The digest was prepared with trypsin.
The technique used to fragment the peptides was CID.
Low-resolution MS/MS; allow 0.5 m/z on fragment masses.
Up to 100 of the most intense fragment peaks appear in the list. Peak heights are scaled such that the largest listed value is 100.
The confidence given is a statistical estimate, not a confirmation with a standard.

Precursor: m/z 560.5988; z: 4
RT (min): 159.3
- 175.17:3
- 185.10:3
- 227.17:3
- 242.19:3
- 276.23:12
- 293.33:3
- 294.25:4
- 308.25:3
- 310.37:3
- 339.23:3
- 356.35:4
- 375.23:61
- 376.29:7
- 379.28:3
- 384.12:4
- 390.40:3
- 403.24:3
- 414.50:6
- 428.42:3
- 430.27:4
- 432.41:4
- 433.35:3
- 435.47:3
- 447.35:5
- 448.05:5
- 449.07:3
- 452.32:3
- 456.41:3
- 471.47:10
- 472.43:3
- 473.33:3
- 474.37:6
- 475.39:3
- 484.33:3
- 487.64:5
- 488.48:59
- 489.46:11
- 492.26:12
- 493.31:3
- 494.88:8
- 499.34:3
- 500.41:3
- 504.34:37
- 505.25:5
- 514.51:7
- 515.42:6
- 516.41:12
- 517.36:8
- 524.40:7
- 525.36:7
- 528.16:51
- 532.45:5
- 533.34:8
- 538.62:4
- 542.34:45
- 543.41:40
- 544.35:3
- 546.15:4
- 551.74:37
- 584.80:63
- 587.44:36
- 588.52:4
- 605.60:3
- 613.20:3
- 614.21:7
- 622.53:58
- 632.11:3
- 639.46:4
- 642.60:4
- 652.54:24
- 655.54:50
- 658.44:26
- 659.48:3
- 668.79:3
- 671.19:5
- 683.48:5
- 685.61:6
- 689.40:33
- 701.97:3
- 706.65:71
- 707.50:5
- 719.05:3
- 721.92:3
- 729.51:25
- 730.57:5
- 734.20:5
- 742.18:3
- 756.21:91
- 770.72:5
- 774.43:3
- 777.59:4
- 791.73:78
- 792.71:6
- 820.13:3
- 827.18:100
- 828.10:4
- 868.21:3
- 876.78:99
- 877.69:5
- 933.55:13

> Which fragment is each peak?
175.17	y1 +R
276.23	y2 +T
375.23	y3 +V
488.48	y4 +L
587.44	y5 +V
658.44	y6 +A
729.51	y7 +A
484.33	b5
706.65	b15++
756.21	b16++ +V
504.34	b16+++
791.73	b17++ +A
528.16	b17+++
827.18	b18++ +A
551.74	b18+++
876.78	b19++ +V
584.80	b19+++
933.55	b20++ +L
622.53	b20+++
655.54	b21+++ +V
689.40	b22+++ +T
471.47	b15+++ or y4-NH3
376.29	y3 13C
489.46	y4 13C
588.52	y5 13C
659.48	y6 13C
730.57	y7 13C

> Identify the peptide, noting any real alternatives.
{"AKGNLFKAILGIGGAVAAVLVTR": "confident"}

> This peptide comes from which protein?
Uncharacterized protein (NWMN_1645, A0A0H3K8U0), residues 2 to 24.